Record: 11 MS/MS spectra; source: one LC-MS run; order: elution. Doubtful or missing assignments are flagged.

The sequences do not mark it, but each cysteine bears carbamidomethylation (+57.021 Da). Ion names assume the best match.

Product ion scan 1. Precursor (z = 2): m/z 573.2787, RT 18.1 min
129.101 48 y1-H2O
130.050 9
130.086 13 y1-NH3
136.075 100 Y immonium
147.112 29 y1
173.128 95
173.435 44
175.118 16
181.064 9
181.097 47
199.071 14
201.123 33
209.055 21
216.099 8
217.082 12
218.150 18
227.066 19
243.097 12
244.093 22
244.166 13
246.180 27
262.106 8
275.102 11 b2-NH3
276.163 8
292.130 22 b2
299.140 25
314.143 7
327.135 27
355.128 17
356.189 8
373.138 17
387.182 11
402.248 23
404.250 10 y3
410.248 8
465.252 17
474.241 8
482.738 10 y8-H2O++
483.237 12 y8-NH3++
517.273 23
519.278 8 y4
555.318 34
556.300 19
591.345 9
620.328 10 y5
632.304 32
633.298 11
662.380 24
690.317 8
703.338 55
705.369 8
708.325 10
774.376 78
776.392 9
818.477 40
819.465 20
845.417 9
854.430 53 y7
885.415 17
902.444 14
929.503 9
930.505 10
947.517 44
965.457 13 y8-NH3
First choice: YQSFTDKEK (confidence 85%)
PTMs: none; Intensity explained: 24%; Protein match: Phosphoribosylamine--glycine ligase (purD, D5RA23)

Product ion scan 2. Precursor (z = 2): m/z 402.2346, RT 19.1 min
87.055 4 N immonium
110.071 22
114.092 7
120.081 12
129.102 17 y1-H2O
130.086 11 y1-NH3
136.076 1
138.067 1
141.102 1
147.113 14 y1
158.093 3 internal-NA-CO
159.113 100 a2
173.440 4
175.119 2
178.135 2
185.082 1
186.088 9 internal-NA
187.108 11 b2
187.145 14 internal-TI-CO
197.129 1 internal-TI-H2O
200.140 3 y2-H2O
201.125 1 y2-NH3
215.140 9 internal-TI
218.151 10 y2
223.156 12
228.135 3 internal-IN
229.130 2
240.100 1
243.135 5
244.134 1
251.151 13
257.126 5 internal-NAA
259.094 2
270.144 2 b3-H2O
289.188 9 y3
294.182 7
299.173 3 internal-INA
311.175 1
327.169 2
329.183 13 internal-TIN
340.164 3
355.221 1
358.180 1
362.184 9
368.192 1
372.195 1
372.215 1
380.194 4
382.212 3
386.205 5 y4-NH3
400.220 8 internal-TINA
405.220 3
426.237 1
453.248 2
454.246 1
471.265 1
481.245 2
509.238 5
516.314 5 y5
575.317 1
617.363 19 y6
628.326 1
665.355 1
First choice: SVTINAAK (confidence 85%)
PTMs: none; Intensity explained: 67%; Protein match: Imidazolonepropionase (hutI, Q8RFG1)

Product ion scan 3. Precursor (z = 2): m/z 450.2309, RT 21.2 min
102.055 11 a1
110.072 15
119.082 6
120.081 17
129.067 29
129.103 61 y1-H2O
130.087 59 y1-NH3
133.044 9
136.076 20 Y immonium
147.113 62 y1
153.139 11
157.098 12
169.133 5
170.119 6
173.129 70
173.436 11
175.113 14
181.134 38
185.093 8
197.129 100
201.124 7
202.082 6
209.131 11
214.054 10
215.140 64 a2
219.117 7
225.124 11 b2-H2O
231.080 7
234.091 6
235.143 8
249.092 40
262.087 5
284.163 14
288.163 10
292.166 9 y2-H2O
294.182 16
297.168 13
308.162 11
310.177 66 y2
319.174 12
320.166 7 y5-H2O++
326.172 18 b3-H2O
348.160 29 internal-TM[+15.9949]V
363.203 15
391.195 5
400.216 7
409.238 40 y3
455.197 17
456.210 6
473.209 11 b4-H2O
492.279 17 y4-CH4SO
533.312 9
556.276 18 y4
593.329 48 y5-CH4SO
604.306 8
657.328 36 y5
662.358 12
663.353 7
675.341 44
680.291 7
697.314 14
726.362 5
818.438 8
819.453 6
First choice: EITM[+15.9949]VYK (confidence 95%)
PTMs: oxidation on M4; Intensity explained: 45%; Protein match: Glucose-1-phosphate adenylyltransferase, GlgD subunit (glgD, D5RDM0)

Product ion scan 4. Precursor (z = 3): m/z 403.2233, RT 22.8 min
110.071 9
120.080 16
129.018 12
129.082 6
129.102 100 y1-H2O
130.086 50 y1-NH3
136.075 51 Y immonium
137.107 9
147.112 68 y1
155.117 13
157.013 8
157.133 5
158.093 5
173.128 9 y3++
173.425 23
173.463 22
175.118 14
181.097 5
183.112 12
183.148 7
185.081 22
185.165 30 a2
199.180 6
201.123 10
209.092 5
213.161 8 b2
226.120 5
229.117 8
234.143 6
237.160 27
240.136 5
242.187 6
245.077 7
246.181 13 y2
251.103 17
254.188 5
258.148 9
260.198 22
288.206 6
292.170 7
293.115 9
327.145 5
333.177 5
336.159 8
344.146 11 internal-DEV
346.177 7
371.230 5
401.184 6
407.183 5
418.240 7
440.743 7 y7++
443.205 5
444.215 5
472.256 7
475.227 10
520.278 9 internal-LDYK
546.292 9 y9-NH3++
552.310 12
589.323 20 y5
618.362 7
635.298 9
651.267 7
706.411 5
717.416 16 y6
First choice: VLDYKDEVVK (confidence 90%)
PTMs: none; Intensity explained: 47%; Protein match: Putative dipeptidase (pepD2, D5RFX7)

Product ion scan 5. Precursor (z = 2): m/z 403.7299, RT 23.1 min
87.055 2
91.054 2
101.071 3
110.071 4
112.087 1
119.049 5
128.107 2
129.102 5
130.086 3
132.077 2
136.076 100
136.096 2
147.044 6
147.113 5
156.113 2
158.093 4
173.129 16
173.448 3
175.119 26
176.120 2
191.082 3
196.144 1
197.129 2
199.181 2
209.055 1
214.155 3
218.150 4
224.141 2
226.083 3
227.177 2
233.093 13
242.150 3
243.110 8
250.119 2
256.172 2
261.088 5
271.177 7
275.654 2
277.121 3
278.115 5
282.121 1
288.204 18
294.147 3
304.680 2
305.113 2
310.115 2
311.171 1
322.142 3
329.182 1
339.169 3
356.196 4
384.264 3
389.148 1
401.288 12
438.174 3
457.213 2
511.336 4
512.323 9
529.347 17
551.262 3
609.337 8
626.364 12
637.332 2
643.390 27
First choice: unidentified

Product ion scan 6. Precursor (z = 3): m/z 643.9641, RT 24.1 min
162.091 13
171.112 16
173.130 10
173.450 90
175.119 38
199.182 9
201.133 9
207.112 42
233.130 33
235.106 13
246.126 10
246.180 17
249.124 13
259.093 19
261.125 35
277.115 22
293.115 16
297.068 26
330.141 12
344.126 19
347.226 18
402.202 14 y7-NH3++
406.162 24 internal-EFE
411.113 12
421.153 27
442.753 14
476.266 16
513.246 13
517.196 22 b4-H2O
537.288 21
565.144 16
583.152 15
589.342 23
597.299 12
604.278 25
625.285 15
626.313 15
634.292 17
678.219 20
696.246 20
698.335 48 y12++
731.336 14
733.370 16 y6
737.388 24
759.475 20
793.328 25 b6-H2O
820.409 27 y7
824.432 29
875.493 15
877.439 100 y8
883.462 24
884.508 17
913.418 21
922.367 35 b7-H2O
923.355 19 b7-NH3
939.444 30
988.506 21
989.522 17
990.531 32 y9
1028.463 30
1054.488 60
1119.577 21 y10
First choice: QNYEFEEIGSTENNKK (confidence 60%)

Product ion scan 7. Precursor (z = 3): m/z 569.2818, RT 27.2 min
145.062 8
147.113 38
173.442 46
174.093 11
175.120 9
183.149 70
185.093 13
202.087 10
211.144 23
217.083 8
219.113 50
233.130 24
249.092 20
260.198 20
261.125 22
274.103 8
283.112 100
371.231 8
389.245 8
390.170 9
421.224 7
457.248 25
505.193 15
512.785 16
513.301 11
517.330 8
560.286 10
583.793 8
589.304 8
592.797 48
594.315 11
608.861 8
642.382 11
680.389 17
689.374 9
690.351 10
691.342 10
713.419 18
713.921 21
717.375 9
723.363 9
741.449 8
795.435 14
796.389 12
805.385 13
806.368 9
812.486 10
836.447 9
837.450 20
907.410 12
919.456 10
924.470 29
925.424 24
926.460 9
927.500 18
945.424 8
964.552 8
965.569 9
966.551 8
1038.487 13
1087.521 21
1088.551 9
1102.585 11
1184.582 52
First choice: unassigned

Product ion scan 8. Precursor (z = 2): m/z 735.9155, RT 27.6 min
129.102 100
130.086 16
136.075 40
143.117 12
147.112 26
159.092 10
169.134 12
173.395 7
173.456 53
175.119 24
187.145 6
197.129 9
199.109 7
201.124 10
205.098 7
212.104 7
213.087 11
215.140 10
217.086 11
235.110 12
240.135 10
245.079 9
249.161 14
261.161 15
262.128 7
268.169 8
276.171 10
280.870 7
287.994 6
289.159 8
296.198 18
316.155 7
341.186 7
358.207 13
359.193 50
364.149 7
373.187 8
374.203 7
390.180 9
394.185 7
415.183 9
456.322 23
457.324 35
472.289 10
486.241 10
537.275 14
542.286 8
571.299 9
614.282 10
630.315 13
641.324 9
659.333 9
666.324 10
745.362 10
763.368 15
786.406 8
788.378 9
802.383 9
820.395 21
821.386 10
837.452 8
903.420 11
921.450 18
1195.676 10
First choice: unassigned

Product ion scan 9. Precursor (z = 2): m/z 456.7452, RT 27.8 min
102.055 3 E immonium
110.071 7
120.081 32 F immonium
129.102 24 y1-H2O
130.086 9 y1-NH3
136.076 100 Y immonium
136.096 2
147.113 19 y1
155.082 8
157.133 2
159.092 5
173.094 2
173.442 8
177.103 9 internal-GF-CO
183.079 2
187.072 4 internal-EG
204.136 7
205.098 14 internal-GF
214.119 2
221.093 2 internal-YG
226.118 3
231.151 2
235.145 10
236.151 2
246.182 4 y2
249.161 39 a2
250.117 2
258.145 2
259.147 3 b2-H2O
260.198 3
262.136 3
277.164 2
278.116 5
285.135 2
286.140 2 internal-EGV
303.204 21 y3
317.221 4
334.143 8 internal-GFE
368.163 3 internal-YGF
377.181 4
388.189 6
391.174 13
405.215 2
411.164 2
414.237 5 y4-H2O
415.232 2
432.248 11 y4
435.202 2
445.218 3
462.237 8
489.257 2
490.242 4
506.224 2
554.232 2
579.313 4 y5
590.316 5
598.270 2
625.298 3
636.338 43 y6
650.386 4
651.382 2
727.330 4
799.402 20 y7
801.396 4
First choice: LYGFEGVK (confidence 99%)
PTMs: none; Intensity explained: 71%; Protein match: DUF1858 domain-containing protein (HMPREF0397_1696, D5RER1)

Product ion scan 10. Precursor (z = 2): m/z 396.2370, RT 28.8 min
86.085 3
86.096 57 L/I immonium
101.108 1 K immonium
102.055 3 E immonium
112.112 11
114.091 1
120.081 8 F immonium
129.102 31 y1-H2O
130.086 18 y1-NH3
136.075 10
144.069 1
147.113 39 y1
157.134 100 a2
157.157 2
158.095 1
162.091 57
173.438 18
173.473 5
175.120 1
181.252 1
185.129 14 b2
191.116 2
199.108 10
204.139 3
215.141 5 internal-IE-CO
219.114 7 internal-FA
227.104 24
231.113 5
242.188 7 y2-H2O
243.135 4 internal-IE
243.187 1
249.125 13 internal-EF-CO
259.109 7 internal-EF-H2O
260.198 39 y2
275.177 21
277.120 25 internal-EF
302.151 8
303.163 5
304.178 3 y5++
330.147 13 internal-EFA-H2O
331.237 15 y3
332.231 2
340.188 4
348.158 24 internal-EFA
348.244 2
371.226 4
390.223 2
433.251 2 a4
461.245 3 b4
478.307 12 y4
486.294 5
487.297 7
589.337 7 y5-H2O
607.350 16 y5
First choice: AIEFALK (confidence 80%)

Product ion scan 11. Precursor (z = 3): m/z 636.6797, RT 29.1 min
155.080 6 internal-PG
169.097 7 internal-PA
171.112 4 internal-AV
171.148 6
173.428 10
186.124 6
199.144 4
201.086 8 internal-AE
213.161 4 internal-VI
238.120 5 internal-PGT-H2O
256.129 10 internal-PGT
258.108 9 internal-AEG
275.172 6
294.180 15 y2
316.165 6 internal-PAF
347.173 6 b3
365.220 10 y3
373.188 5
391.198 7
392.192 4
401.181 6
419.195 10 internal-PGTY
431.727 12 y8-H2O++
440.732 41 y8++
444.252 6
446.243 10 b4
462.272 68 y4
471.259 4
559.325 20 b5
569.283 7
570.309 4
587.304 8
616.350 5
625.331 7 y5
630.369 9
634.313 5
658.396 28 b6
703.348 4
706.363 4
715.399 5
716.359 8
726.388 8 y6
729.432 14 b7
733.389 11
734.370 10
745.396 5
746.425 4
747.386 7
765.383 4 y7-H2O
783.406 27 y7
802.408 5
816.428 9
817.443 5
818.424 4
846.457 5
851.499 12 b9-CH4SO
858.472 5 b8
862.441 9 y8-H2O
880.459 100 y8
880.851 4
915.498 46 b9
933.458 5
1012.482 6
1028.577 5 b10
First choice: M[+15.9949]KAVIVAEGIPGTYPAFK (confidence 95%) / M[+15.9949]KAIVVAEGIPGTYPAFK (confidence 5%)
Different peptides fit this precursor.
PTMs: oxidation on M1; Intensity explained: 72%; Protein match: Periplasmic binding protein domain-containing protein (HMPREF0397_1756, D5REX1)

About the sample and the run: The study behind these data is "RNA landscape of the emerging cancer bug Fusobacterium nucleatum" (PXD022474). organism=Fusobacterium nucleatum subsp. nucleatum ATCC 23726. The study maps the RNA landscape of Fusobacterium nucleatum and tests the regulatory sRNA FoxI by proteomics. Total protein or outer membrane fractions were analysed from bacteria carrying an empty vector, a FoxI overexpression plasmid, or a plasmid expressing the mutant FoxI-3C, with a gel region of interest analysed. Experimental condition: strain: ATCC 23726. Proteolysis was carried out with trypsin. For these measurements the instrument was Orbitrap Fusion and fragmentation was done by HCD.